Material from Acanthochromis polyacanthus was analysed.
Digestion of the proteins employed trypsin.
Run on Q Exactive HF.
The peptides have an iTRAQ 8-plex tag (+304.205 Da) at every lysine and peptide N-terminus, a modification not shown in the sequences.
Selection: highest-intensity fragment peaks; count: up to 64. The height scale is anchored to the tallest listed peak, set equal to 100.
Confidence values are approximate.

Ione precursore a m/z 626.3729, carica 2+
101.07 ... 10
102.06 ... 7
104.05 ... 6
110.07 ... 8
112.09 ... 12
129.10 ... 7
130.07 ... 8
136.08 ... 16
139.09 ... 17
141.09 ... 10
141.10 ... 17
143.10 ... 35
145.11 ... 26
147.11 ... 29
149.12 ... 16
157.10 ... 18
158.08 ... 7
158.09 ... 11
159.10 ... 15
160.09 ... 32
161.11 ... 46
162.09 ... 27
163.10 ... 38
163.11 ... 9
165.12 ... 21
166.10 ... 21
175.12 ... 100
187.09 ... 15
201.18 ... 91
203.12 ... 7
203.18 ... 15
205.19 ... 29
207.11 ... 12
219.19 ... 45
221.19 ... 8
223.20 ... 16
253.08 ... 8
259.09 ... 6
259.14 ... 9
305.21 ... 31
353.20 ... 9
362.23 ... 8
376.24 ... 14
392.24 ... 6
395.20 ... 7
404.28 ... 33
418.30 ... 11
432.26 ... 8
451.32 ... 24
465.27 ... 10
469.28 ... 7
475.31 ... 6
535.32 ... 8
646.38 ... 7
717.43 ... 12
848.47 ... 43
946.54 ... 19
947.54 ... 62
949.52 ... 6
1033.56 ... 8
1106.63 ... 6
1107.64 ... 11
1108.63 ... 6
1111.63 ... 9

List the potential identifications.
VMATIGVTR
Match confidence: almost certain

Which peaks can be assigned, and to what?
m/z 175.12: y1
m/z 432.26: y4
m/z 646.38: y6
m/z 717.43: y7
m/z 848.47: y8
m/z 404.28: b1
m/z 535.32: b2
m/z 158.09: y1-NH3
m/z 259.14: y2-NH3
m/z 104.05: imm. M
m/z 112.09: imm. R-NH3
m/z 305.21: tag ion

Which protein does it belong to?
Protein phosphatase, Mg2+/Mn2+ dependent, 1J (A0A3Q1EKW1), residues 369 to 377.

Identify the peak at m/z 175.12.
m/z 175.12 = y1; the last residue (R), charge 1+.

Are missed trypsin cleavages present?
The peptide contains none.

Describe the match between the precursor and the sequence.
The calculated m/z comes out at 626.3734, for an error of -0.9 ppm.